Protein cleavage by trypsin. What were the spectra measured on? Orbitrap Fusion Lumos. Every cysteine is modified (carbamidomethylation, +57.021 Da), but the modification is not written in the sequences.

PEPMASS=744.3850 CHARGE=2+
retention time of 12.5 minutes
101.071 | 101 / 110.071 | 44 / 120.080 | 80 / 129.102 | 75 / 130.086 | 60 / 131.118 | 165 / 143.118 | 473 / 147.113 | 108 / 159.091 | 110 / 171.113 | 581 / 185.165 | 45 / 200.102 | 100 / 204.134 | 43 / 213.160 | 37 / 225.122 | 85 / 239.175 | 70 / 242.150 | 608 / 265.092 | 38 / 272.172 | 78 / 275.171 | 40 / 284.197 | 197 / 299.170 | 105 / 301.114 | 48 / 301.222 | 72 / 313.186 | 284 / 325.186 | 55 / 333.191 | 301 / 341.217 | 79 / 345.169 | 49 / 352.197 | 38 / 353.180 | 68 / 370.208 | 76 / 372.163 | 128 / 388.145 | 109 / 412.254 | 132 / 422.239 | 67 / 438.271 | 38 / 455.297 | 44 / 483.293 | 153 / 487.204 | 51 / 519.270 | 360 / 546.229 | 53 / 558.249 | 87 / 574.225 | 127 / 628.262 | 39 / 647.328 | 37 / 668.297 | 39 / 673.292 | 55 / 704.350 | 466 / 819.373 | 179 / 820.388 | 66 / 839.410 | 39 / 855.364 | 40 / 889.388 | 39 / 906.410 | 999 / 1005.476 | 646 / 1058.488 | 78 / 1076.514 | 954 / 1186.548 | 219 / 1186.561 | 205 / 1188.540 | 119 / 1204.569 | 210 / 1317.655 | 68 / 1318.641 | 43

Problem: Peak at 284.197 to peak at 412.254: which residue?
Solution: The gap is 128.057, which matches glutamine (Q), residue mass 128.059.

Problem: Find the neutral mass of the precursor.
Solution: With 1.00728 as the proton mass, (m/z − 1.00728) × 2 = 1486.755 Da.

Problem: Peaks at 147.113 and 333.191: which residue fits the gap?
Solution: Gap of 186.078 observed, consistent with residue mass 186.079 for tryptophan (W).

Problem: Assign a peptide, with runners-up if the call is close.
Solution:
* AVLQAVSDGQWWK, 99%

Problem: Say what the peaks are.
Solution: y1 +K = 147.113, y2 +W = 333.191, y3 +W = 519.270, y4 +Q = 647.328, y5 +G = 704.350, y6 +D = 819.373, y7 +S = 906.410, y8 +V = 1005.476, y9 +A = 1076.514, y10 +Q = 1204.569, y11 +L = 1317.655, b2 +AV = 171.113, b3 +L = 284.197, b4 +Q = 412.254, b5 +A = 483.293, y1-18 = 129.102, y1-17 = 130.086, y7-17 = 889.388, y10-18 = 1186.561, a2 = 143.118, a5 = 455.297, internal-VL-28 = 185.165, internal-QA = 200.102, internal-VL = 213.160, internal-LQ = 242.150, internal-QAV = 299.170, internal-DGQ = 301.114, internal-LQA = 313.186, internal-VLQ = 341.217, internal-GQW = 372.163, internal-SDGQ = 388.145, Q immonium = 101.071, W immonium = 159.091

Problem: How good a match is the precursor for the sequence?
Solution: Since the calculated m/z is 744.3857, the error works out to -1.0 ppm.

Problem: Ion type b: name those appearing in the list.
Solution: b2, b3, b4 and b5.

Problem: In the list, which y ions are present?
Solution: y1, y2, y3, y4, y5, y6, y7, y8, y9, y10 and y11.

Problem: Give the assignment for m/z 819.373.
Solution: That's y6 at m/z 819.373, in other words the last 6 residues (DGQWWK), charge 1+.